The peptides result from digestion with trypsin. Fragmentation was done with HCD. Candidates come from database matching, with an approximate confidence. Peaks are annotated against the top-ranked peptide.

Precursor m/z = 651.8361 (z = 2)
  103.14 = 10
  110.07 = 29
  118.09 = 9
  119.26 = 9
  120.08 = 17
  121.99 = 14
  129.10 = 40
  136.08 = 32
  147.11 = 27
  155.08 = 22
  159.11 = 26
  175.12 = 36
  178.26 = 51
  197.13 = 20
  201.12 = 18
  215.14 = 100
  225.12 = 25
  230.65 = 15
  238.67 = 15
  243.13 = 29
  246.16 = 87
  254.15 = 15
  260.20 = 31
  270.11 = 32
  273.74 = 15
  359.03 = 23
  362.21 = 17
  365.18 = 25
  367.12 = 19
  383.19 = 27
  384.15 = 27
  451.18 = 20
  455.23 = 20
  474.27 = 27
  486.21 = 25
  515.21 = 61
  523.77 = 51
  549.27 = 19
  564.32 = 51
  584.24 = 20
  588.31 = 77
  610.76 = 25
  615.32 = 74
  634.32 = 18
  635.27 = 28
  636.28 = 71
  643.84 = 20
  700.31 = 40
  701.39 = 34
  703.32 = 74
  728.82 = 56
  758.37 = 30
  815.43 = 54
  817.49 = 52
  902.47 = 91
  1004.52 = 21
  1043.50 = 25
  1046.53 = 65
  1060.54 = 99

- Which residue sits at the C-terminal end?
  That is arginine (R).

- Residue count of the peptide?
  12 residues in total.

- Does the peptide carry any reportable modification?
  No, none.

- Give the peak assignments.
  y_1 (175.12), a_2 (215.14), b_2-H2O (225.12), b_2 (243.13), y_2 (246.16), b_4-H2O (383.19), y_4 (474.27), y_5 (588.31), y_6 (701.39), y_7 (815.43), y_8 (902.47), y_10-NH3 (1043.50), y_10 (1060.54)

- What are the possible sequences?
  ELGTSNLNLDAR, 99%

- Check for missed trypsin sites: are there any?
  No missed sites.